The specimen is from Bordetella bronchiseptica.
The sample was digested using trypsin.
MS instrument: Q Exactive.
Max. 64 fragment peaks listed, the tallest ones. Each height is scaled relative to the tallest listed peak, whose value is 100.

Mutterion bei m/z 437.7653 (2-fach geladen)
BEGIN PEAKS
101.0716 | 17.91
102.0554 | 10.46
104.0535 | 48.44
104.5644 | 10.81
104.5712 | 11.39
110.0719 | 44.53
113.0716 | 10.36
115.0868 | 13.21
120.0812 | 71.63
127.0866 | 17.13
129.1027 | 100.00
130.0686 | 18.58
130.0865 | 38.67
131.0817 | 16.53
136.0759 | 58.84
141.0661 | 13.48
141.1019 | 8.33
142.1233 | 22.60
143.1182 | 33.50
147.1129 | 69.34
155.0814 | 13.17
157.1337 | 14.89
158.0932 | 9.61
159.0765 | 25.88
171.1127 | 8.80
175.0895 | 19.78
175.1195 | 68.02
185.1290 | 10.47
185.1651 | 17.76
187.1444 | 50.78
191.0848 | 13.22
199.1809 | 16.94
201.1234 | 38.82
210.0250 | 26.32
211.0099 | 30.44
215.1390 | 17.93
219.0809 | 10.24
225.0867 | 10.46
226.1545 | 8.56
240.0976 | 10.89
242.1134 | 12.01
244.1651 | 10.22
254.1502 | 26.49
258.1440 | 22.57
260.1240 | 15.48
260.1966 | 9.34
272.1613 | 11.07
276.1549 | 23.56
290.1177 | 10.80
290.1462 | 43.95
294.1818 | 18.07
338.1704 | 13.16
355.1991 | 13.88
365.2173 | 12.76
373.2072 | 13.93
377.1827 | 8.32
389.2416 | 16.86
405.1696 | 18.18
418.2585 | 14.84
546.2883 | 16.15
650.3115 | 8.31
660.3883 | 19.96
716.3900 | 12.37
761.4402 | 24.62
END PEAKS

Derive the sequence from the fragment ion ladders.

Converting the precursor at m/z 437.7653 (2+) to neutral mass gives 873.516 Da.

Stepping through the y ions from the C-terminus, beginning from water plus a proton (19.018):
y1 147.1129: +128.0951 = K
y2 276.1549: +129.0420 = E
y3 389.2416: +113.0867 = L/I
y? 660.3883: +271.1467 = tentatively D + R, order unknown
y? 761.4402: +101.0519 = T
Difference between MH+ and the last y ion: 113.08 = L/I

b ladder, starting at 1.007 for a proton, read from the N-terminus:
b2 215.1390: +214.1317 = tentatively L/I + T, order unknown
b3 272.1613: +57.0223 = G
b4 373.2072: +101.0459 = T

Joining the ladders at b 373.2072 and y 389.2416: 113.08 = L/I

For the matched peptide, ITGTLIEK, the calculated mass is 873.517 Da. Caveat: nothing in these steps tells L from I.

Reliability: 99%
Fragment annotation: 147.1129 is y1, 276.1549 is y2, 389.2416 is y3, 660.3883 is y6, 761.4402 is y7, 215.1390 is b2, 272.1613 is b3, 373.2072 is b4, 129.1027 is y1-H2O, 130.0865 is y1-NH3, 258.1440 is y2-H2O, 254.1502 is b3-H2O, 355.1991 is b4-H2O, 187.1444 is a2, 244.1651 is a3, 242.1134 is int TGT-H2O, 260.1240 is int TGT, 102.0554 is immonium E